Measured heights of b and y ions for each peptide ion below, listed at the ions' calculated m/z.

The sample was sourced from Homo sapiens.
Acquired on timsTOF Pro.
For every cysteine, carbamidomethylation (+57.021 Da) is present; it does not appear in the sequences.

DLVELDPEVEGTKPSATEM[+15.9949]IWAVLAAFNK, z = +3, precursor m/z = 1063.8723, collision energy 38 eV
328.1867	100	b3+
457.2293	70	b4+
570.3134	92	b5+
685.3403	85	b6+
782.3931	67	b7+
882.9531	79	y16++
1019.5673	34	y9+
1204.6119	100	y22++
1253.1383	52	y23++

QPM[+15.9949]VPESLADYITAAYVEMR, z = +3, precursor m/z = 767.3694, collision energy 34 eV
306.1594	67	y2+
435.2020	30	y3+
472.2224	51	b4+
534.2704	38	y4+
697.3338	100	y5+
698.3178	26	b6+
768.3709	70	y6+
785.3498	30	b7+
839.4080	47	y7+
866.4166	28	y15++
898.4339	45	b8+
914.9429	44	y16++
940.4557	57	y8+
1053.5398	11	y9+
1084.4979	30	b10+
1247.5613	24	b11+

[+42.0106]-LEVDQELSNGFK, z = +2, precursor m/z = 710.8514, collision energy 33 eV
294.1812	100	y2+
627.2985	80	b5+
665.3617	99	y6+
794.4043	58	y7+
869.4251	66	b7+

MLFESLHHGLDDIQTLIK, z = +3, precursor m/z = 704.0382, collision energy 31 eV
245.1318	49	b2+
373.2809	30	y3+
392.2002	42	b3+
474.3286	35	y4+
602.3872	84	y5+
608.2748	50	b5+
626.8484	100	y11++
640.8082	56	b11++
695.3779	52	y12++
698.3217	58	b12++
715.4713	23	y6+
751.9199	45	y13++
795.4359	48	y14++
830.4982	49	y7+
858.4178	36	b7+
859.9572	60	y15++
869.4169	48	b15++
933.4915	86	y16++
945.5251	49	y8+
982.5009	39	b17++
990.0334	50	y17++

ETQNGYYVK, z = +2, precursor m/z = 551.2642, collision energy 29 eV
409.2445	100	y3+
530.2205	72	b5+
572.3079	36	y4+
693.2839	20	b6+
972.4785	31	y8+

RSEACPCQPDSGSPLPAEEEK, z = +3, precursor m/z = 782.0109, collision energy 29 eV
444.2201	46	b4+
604.2508	66	b5+
678.3199	70	y13++
765.3090	81	b14++
822.3645	24	y15++
989.3928	28	b8+
1094.4620	100	y20++

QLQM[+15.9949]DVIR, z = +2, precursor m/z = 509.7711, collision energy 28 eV
387.2714	97	y3+
502.2984	100	y4+
649.3338	97	y5+
777.3923	49	y6+
890.4764	94	y7+

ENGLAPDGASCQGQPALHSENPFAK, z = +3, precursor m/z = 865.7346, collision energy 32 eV
414.1983	80	b4+
485.2354	67	b5+
605.8144	58	y11++
697.3151	42	b7+
912.4058	58	b10+
949.9443	100	y18++
1055.9841	38	y20++
1176.5555	35	y23++

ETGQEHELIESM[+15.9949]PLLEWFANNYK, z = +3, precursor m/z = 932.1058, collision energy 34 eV
424.2191	22	y3+
471.7271	30	y7++
538.2620	26	y4+
609.2991	55	y5+
627.2858	11	b11++
697.8588	100	y11++
700.8035	47	b12++
756.3675	34	y6+
771.3765	31	y12++
805.8719	29	b14++
811.3217	18	b7+
862.4140	56	b15++
924.4058	33	b8+
926.9353	10	b16++
942.4468	35	y7+
1037.4899	28	b9+
1071.4894	25	y8+
1166.5323	24	b10+
1184.5735	31	y9+
1253.5645	22	b11+
1394.7103	12	y11+

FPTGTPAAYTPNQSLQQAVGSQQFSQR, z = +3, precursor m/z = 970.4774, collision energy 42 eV
618.3100	89	y11++
672.3351	66	b7+
880.4272	72	y7+
937.4486	100	y8+
1036.5171	73	y9+
1235.6127	60	y11+

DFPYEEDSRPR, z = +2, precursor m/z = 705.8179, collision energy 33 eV
272.1717	72	y2+
515.3049	64	y4+
781.3039	100	b6+
1148.5331	49	y9+
1236.5167	40	b10+

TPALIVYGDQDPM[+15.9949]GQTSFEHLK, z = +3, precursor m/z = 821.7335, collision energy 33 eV
270.1448	51	b3+
383.2289	92	b4+
397.2558	37	y3+
496.3130	100	b5+
523.7669	26	y9++
526.2984	33	y4+
595.3813	32	b6+
645.8110	43	y11++
673.3668	45	y5+
703.3245	36	y12++
758.4447	39	b7+
760.3988	27	y6+
767.3538	36	y13++
815.4662	18	b8+
824.8672	11	y14++
853.3779	27	y15++
861.4465	24	y7+
930.4931	26	b9+
934.9096	46	y16++
984.4438	37	y17++
989.5051	10	y8+
1040.9858	31	y18++
1046.5265	25	y9+
1058.5516	10	b10+
1097.5278	29	y19++
1133.0464	33	y20++
1159.0439	7	b21++
1173.5786	25	b11+
1193.5619	28	y10+
1290.6147	29	y11+
1474.6882	17	b14+

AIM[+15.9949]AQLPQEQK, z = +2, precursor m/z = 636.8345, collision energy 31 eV
275.1714	45	y2+
332.1638	40	b3+
403.2010	16	b4+
404.2140	30	y3+
531.2595	21	b5+
532.2726	21	y4+
629.3253	100	y5+
644.3436	70	b6+
741.3964	15	b7+
742.4094	81	y6+
869.4550	26	b8+
870.4680	44	y7+
941.5051	58	y8+
1088.5405	23	y9+